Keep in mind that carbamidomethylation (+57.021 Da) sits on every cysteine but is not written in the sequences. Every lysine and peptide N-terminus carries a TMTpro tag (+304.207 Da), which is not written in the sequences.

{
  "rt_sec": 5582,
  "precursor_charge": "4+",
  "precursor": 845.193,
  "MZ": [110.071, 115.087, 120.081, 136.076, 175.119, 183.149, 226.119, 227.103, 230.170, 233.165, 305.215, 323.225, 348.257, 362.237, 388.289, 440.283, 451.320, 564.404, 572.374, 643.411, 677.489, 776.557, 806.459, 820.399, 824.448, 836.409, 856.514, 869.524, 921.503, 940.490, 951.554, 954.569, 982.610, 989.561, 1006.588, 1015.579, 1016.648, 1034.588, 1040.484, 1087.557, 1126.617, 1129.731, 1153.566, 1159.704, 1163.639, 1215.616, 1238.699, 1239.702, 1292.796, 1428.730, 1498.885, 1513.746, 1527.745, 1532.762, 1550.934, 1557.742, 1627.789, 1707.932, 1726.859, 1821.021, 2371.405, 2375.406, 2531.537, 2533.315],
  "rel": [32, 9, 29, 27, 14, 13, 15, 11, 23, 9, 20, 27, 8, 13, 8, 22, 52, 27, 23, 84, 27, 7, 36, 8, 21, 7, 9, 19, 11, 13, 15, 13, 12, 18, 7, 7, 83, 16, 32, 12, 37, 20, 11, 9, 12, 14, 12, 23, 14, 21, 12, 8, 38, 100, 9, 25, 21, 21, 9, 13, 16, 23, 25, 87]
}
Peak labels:
y1 +R	175.119
y7	820.399
y9 +GY	1040.484
y10 +L	1153.566
y14	1557.742
b6	989.561
b7 +H	1126.617
b8 +I	1239.702
b13	1707.932
b14 +L	1821.021
Imm-H	110.071
Imm-Y	136.076
whole tag	305.215
Leading candidate: VLTNEQHIPVSANLPSGYLGYQELSMGR
Conf.: 90%
Mods: only the fixed ones | Formula: C143[13C]7H238N38[15N]2O46S | Theoretical neutral mass: 3376.7410 Da | Intensity explained: 20% | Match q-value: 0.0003 | Taxon: Rattus norvegicus | Neutral mass: 3376.743 Da | Order taken from the database: V1-Q6, P9-N13, P15-Y18, G20-Y21, Q22-G27

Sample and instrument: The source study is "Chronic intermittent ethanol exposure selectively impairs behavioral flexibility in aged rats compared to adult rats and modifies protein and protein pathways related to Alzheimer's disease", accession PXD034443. The sample material stems from Rattus norvegicus. Conditions of this sample: material: hippocampus; time: young adult (8 weeks old at start); tmt mix: ethanol gavage and water gavage rats; fraction: 5. Peptides were produced with trypsin as the protease. Instrument of acquisition: Q Exactive HF.